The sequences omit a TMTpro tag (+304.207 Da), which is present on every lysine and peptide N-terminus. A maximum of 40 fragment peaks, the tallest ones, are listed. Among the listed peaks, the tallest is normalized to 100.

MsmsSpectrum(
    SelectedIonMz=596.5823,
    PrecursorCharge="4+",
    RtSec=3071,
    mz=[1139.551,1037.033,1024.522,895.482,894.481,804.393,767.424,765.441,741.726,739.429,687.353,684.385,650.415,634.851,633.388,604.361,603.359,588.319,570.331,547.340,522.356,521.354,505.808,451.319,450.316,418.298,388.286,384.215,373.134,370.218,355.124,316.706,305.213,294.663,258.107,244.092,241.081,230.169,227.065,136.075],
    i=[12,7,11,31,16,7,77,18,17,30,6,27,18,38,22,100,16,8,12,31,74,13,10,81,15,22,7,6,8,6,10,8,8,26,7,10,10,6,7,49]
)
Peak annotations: 634.851: b6 2+; 684.385: b7 2+; 294.663: y5 2+; 570.331: b5 2+; 505.808: b4 2+; 305.213: whole tag; 588.319: y5; 804.393: y7; 687.353: y12 2+
First choice: AKSDEEVVLTDAEGRR
Match confidence: very likely
PTMs: only the fixed ones
Molecular formula: C88[13C]14H173N25[15N]4O35
Precursor mass error: +0.0 ppm
Cleavages seen: 6 of 15
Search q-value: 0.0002
Neutral mass: 2382.300 Da
Probable second peptide in the scan: LEGYQEDQAK/3 at m/z 596.99, with 451.319: y1; 522.356: y2; 547.340: b2; 604.361: b3; 650.415: y3; 765.441: y4; 767.424: b4; 894.481: y5; 895.482: b5; 1024.522: b6; 1139.551: b7

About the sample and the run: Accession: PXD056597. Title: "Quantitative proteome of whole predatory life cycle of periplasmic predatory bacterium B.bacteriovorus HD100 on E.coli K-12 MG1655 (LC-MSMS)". The sample originates from Bdellovibrio bacteriovorus HD100. Sample details: strain: HD100 and K-12 MG1655; material: cell pellet; genotype: wild type; medium: Ca/HEPES buffer. The peptides result from digestion with trypsin. Data acquired on Orbitrap Fusion Lumos.